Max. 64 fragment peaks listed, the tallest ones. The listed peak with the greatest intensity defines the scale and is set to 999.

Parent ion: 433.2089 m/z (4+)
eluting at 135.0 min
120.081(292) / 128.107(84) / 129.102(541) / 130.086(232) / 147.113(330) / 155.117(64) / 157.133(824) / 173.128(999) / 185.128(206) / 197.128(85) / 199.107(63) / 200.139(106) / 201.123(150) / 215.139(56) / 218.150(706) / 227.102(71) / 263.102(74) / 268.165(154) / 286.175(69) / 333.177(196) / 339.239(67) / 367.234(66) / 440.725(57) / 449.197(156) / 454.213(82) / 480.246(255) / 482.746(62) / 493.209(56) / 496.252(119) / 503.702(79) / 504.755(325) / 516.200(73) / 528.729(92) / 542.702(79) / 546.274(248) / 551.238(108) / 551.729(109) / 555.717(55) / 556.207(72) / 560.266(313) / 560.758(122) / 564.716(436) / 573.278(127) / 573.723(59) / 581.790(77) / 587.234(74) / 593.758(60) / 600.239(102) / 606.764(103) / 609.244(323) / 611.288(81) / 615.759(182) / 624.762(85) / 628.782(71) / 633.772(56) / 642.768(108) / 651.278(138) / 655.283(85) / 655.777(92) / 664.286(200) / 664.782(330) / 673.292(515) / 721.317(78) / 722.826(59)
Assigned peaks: y1 +K 147.113 | y2 +A 218.150 | y3 +D 333.177 | y4 +F 480.246 | y5 +M 611.288 | y10(2+) 624.762 | y11(2+) +P 673.292 | y12(2+) +V 722.826 | b2 +AL 185.128 | b3 +T 286.175 | y1-18 129.102 | y1-17 130.086 | y2-18 200.139 | y2-17 201.123 | y10-18(2+) 615.759 | y11-18(2+) 664.286 | y11-17(2+) 664.782 | b3-18 268.165 | b4-18 367.234 | a2 157.133 | VP internal 197.128 | LT internal 215.139 | FD internal 263.102 | imm. F 120.081
Peptide call: ALTVPELTQQMFDAK, carrying a calcium ion in place of two protons (+37.947 Da) at an undetermined site
P(correct): 0.90

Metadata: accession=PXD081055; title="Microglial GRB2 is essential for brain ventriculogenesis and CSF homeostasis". The sample was sourced from Mus musculus. Sample details: material: whole brain; genotype: microglia-specific Grb2 knockout (Cx3cr1-Cre Grb2 fl/fl); health: hydrocephalus. Protease used: trypsin. The instrument in this experiment was Q Exactive Plus; ions were fragmented by HCD.